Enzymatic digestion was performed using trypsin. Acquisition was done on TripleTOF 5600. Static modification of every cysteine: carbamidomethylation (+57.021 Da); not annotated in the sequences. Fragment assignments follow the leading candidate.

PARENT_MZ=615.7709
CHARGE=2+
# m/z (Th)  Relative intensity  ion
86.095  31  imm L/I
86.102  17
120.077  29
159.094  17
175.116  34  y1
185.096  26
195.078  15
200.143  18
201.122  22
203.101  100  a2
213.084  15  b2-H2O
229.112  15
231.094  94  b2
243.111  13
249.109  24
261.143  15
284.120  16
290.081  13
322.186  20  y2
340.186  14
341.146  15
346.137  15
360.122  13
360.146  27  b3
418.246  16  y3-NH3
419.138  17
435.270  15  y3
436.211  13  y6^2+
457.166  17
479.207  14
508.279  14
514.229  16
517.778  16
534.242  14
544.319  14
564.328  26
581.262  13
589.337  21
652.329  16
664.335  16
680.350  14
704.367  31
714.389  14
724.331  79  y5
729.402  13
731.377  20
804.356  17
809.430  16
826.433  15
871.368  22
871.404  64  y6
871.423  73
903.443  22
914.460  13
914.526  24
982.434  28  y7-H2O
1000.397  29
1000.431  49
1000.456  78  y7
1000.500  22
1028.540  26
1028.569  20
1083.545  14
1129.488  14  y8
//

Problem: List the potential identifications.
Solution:
1) TEEFCEIFR, probability 99%

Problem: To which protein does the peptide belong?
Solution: CaM kinase-like vesicle-associated protein (CAMKV, Q8NCB2), residues 32 to 40.

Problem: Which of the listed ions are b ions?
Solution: b2 and b3.

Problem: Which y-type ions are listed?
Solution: y1, y2, y3, y5, y6, y7 and y8.

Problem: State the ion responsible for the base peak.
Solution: At m/z 203.101: a2, corresponding to the first 2 residues (TE), charge 1+, minus CO.